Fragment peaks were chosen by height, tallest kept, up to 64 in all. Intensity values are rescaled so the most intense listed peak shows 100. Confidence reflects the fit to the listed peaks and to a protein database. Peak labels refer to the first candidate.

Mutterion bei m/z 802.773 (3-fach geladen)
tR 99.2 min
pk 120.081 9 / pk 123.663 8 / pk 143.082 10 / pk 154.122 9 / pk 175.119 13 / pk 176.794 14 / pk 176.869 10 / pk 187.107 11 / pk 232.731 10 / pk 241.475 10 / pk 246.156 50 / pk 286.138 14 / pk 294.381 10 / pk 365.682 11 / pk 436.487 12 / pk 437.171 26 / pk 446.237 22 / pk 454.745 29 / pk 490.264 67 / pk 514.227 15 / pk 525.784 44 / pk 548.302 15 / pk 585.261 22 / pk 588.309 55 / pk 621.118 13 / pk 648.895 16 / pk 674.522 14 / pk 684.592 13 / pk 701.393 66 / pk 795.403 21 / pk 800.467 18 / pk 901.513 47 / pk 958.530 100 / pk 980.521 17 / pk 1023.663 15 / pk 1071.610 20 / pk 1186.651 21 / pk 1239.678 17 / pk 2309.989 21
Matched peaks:
y1	175.119
y2	246.156
y4	446.237
y6	588.309
y7	701.393
y8	800.467
y9	901.513
y10	958.530
y11	1071.610
y12	1186.651
b2	143.082
b6	514.227
b7	585.261
b9	795.403
y13-H2O	1239.678
int. VAD	286.138
Best match: AAGQDAAPLLAAVADLGTVLAAAEAR - 99%
Modifications: none
Share of listed intensity explained: 56%
Backbone bonds with an ion: 14 of 25
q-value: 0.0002
Protein: Serine--tRNA ligase (serS, A0A2K8U678)
Taxon: Candidatus Thiodictyon
Precursor neutral mass: 2405.297 Da
Stretches of unproven order: G3-A6, P8-L9, L10-A14, A23-E24

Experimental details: Sample organism: Candidatus Thiodictyon syntrophicum str. Cad16. Experimental condition: strain: Cad16T; genome: GCA_002813775.1; material: cells from in situ dialysis bag culture; medium: autotrophic Pfennig's medium II; setting: Lake Cadagno chemocline, in situ. Digestion: trypsin. The fragmentation method was HCD, and the measurements were made on Q Exactive.